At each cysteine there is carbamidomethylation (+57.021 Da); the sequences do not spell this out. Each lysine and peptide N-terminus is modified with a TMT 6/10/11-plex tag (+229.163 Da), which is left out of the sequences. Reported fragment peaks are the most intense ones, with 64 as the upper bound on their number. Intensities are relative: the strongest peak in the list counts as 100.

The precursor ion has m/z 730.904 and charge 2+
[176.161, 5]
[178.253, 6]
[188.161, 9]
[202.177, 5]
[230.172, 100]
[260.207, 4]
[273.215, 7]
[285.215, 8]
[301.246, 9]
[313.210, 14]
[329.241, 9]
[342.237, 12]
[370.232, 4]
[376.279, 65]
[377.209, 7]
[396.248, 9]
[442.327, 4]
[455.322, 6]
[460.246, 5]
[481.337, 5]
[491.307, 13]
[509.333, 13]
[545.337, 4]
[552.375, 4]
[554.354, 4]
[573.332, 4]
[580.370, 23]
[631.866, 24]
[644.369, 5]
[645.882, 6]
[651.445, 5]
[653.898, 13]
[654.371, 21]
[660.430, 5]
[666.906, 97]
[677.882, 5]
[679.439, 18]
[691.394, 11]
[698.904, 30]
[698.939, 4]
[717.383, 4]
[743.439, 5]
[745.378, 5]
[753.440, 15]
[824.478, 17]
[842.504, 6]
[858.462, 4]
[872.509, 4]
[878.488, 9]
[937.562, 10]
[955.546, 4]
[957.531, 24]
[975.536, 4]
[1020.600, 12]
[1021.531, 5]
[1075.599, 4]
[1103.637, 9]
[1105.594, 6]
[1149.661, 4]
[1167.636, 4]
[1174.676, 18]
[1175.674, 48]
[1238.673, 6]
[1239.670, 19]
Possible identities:
1) M(ox)M(ox)LAVYDK: 0.99
Chemical formula: C59[13C]8H111N11[15N]2O18S2; Calculated monoisotopic mass: 1459.7821 Da; Matched intensity: 37%; Backbone bonds with an ion: 7 of 7; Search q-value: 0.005; Protein match: FAD linked oxidase domain protein (Dhaf_0708, B8FVY6)
What each peak is: 230.172 tag ion, 376.279 y1, 377.209 b1, 460.246 b2-CH4SO, 491.307 y2, 573.332 b3-CH4SO, 644.369 b4-CH4SO, 654.371 y3, 698.904 p-CH4SO^2+, 743.439 b5-CH4SO, 753.440 y4, 824.478 y5, 937.562 y6, 1020.600 y7-CH4SO, 1021.531 b7-CH4SO

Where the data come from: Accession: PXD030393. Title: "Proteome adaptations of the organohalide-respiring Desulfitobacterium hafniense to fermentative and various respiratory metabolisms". The specimen is from Desulfitobacterium hafniense DCB-2. Recorded for this sample: strain: DCB-2; material: cells; extract: OFF-Gel peptide fraction; fraction: 06. Digest: trypsin. Instrument used: Orbitrap Fusion Lumos. Fragmentation used: HCD.